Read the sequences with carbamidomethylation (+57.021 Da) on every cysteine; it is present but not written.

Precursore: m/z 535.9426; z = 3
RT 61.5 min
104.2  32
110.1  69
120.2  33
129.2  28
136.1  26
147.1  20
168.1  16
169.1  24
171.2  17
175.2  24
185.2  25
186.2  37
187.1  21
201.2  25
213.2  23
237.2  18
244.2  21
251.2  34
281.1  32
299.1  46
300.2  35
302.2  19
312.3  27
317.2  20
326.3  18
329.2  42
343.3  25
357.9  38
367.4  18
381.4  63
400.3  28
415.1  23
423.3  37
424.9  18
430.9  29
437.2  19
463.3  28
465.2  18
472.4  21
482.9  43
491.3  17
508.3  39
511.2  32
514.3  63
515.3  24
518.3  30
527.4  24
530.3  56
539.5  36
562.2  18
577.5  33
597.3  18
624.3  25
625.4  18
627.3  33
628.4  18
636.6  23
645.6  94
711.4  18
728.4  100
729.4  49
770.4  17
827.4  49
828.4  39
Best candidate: QGMPDLHVTLNAPGR
Probability correct: 99%
Mods: none | Precursor mass error: -2.1 ppm | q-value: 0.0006 | Measured neutral mass: 1604.806 Da | Residues whose order the peaks leave open: Q1-G2, P4-D5, P13-G14
Fragment annotation:
- y1, 175.2
- y3, 329.2
- y4, 400.3
- y5, 514.3
- y6, 627.3
- y7, 728.4
- y8, 827.4
- y9 2+, 482.9
- y10 2+, 539.5
- y12 2+, 645.6
- b2, 186.2
- b3, 317.2
- b2-H2O, 168.1
- b2-NH3, 169.1
- b3-H2O, 299.1
- b5-H2O, 511.2
- b6-H2O, 624.3
- b8-H2O 2+ or y12 3+, 430.9
- y13 2+ or y7-NH3, 711.4
- parent-H2O 3+, 530.3
- immonium M, 104.2
- immonium H, 110.1
- y5 M+1, 515.3
- y7 M+1, 729.4

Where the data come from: Biological source: Salmonella phage SPN3US. Recorded for this sample: material: cells; medium: M9CA medium with glucose. enzyme=trypsin. Spectra from Orbitrap Fusion Lumos. Low-resolution MS/MS; allow 0.5 m/z on fragment masses.